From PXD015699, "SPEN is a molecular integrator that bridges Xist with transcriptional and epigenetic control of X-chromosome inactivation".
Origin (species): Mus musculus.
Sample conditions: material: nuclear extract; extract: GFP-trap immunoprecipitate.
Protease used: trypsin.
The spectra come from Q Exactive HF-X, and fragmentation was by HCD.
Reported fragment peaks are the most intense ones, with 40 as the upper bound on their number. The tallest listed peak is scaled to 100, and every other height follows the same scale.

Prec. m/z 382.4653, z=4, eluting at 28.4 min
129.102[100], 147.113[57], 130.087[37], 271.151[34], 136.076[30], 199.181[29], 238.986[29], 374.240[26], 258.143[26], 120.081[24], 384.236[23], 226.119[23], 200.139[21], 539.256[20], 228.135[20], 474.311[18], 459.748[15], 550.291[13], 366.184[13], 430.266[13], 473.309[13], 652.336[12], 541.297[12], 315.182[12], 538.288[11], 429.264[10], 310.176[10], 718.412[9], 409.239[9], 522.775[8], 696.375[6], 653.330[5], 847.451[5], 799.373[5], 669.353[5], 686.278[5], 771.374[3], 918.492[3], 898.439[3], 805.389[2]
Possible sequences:
1. NRLVDADNRNLVK 0.99
Backbone bonds with an ion: 6 of 12
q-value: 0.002
Taxon: Mus musculus
Order not shown by the fragments: N1-R2, D5-N8, N10-V12
Assigned peaks: 147.113 y1; 473.309 y4; 522.775 y9++; 271.151 b2; 384.236 b3; 898.439 b8; 129.102 y1-H2O; 130.087 y1-NH3; 652.336 b6-NH3